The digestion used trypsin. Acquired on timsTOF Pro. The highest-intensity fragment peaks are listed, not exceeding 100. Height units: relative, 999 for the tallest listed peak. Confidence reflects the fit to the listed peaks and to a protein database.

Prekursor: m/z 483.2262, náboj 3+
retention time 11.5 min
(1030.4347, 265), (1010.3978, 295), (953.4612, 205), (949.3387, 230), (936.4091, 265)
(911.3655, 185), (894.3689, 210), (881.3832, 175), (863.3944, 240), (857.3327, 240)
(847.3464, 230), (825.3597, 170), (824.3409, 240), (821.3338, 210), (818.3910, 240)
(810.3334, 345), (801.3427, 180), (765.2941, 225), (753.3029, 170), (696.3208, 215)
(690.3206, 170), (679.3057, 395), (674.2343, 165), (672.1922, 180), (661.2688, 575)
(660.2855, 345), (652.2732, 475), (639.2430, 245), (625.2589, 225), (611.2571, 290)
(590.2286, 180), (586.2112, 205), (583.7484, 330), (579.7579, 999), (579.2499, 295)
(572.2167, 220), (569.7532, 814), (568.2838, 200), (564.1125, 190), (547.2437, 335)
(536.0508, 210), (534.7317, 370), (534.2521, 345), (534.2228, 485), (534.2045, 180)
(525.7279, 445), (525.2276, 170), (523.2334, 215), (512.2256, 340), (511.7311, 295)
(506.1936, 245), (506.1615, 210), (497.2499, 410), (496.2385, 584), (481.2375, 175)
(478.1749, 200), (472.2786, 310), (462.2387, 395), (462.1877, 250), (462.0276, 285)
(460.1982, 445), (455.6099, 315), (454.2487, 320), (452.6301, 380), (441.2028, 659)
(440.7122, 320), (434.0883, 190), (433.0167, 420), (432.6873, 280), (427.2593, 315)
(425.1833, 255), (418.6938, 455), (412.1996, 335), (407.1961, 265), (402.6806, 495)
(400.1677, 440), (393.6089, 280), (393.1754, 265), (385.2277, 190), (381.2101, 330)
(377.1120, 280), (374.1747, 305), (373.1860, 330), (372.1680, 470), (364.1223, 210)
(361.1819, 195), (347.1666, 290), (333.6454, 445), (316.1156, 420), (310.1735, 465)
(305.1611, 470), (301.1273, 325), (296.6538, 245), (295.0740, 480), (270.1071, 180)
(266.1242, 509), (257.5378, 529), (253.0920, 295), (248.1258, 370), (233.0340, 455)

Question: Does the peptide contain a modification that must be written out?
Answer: Yes, specifically deamidation on N9.

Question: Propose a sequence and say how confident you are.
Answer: KYHAHDEAN(deam)AYK
Match probability: 85%

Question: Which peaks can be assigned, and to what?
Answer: b(10)++ (569.7532) | b(7)++ (441.2028) | y(4) (496.2385) | b(9)++ (534.2228) | y(2) (310.1735) | b(9)-NH3++ (525.7279) | y(6)-NH3 (679.3057) | y(11)++ (660.2855) | b(3)-NH3 (412.1996) | y(3) (381.2101) | b(7)-NH3++ (432.6873) | b(7)-H2O (863.3944) | y(6) (696.3208) | b(7) (881.3832) | b(9)-H2O++ (525.2276)

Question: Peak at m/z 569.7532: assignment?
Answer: Ion b(10)++ is the peak at m/z 569.7532: the first 10 residues (KYHAHDEANA), charge 2+.